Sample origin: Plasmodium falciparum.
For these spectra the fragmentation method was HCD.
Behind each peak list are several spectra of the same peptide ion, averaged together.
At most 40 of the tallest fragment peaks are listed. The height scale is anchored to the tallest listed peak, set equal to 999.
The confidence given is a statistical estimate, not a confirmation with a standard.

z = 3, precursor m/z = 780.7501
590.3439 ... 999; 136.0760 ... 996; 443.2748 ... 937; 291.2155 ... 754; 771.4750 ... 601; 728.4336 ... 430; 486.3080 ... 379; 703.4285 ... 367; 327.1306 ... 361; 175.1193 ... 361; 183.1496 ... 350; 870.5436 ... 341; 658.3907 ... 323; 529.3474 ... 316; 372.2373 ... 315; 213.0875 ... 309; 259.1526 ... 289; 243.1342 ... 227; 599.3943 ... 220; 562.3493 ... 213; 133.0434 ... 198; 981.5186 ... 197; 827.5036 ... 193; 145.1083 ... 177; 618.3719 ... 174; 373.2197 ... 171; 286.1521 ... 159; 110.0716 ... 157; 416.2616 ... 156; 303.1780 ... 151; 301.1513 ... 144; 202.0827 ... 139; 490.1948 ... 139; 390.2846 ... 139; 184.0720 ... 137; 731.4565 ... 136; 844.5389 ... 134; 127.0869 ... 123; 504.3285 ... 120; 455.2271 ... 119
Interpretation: (+144.10)-NIAFIYDPDNYVIELIQR 0.99
Modified residues: an iTRAQ 4-plex tag on the N-terminus
Bond coverage: 13 of 17
Order not fixed by the main ion series: Y6-D7, P8-Y11
Assignments:
136.0760 imm Y
145.1083 tag ion
175.1193 y1
213.0875 int(DP)
243.1342 int(IE)
259.1526 b1
286.1521 y2-NH3
303.1780 y2
327.1306 int(PDN)
372.2373 b2
416.2616 y3
443.2748 b3
490.1948 int(PDNY)
529.3474 y4
562.3493 a4
590.3439 b4
658.3907 y5
703.4285 b5
771.4750 y6
870.5436 y7
981.5186 b7